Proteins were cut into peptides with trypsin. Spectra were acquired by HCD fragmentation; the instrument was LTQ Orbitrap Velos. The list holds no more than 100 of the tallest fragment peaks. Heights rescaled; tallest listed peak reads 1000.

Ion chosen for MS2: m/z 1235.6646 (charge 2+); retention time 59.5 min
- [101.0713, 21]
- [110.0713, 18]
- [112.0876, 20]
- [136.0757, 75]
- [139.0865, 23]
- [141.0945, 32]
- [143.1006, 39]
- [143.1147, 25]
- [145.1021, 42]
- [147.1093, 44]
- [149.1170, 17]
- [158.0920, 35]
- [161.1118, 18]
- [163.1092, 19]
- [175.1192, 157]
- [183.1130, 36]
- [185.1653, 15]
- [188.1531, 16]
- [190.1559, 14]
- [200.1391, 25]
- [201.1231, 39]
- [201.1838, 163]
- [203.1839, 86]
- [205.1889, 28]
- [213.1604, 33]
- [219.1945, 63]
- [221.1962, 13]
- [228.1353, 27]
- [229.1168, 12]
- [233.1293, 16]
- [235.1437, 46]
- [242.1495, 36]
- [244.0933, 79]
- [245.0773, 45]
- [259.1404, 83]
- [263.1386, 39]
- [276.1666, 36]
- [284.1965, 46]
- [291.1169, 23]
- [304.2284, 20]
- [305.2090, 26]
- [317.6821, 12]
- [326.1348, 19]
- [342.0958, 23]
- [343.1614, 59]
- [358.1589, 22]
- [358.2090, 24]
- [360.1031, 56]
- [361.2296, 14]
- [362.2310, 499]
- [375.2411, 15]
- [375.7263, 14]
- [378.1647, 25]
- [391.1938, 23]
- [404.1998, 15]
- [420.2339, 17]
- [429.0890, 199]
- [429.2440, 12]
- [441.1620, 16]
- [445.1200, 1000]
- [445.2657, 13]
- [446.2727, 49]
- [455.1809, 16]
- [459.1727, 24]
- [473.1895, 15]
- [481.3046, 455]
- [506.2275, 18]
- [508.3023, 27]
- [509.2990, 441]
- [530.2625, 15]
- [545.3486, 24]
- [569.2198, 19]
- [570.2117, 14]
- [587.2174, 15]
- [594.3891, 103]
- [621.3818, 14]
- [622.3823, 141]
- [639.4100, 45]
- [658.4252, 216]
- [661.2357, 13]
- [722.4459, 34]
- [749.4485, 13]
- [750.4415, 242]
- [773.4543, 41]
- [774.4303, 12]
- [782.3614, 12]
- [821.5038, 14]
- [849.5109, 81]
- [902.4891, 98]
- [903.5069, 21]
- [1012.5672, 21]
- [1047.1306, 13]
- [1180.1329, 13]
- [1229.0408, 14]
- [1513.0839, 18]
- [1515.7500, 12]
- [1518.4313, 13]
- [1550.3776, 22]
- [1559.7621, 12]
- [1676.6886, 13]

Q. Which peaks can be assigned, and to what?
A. 175.1192 is y1, 276.1666 is y2, 375.2411 is y3, 446.2727 is y4, 545.3486 is y5, 658.4252 is y6, 773.4543 is y7, 902.4891 is y8, 362.2310 is b1, 509.2990 is b2, 622.3823 is b3, 750.4415 is b4, 849.5109 is b5, 1012.5672 is b6, 158.0920 is y1-NH3, 259.1404 is y2-NH3, 358.2090 is y3-NH3, 429.2440 is y4-NH3, 481.3046 is a2, 594.3891 is a3, 722.4459 is a4, 183.1130 is int. VT-H2O, 185.1653 is int. IV-CO, 200.1391 is int. QV-CO, 201.1231 is int. VT, 213.1604 is int. IV, 228.1353 is int. QV, 229.1168 is int. DI, 235.1437 is int. VY-CO, 242.1495 is int. IQ, 244.0933 is int. DQ, 245.0773 is int. DE, 263.1386 is int. VY, 284.1965 is int. IVA, 342.0958 is int. DED-H2O, 343.1614 is int. VDQ, 358.1589 is int. EDI, 360.1031 is int. DED, 378.1647 is int. YVD, 391.1938 is int. QVY, 459.1727 is int. VDED, 473.1895 is int. DEDI, 506.2275 is int. YVDQ, 101.0713 is imm. Q, 112.0876 is imm. R-NH3, 136.0757 is imm. Y, 305.2090 is cleaved tag, 903.5069 is y8 iso1

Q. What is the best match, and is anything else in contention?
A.
#1 (+304.21)-GFIQVYVDQVDEDIVAVTR, probability 99%

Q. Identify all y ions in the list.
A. y1, y2, y3, y4, y5, y6, y7 and y8.

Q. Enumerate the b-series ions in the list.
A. b1, b2, b3, b4, b5 and b6.

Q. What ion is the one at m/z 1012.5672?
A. The identity of the m/z 1012.5672 peak is b6: the first 6 residues (GFIQVY), charge 1+.

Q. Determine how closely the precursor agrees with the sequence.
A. The expected m/z is 1235.6602, making the error +3.6 ppm.